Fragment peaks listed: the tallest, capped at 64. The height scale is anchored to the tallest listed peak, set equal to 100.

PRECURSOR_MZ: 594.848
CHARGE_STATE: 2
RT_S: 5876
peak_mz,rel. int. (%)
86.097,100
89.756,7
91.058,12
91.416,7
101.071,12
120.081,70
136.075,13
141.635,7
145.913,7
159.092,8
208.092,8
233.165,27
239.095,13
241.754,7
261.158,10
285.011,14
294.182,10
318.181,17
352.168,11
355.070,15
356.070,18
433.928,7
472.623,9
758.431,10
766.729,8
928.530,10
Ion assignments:
- L/I immonium, 86.097
- F immonium, 120.081
- a2, 233.165
- b3, 318.181
- FGF internal, 352.168
- y2, 294.182
- y8, 928.530
- y6, 758.431
- b2, 261.158
Match: LFGIFGFLFK - good
PTMs: none
Chemical formula: C64H89N11O11
Calculated mass: 1187.6743 Da
Intensity explained: 61%
Cleavages seen: 4 of 9
Precursor neutral mass: 1187.681 Da
Order taken from the database: L1-F2, F5-L8, F9-K10

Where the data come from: Peptides were generated by digestion with trypsin. MS2 fragmentation method: HCD.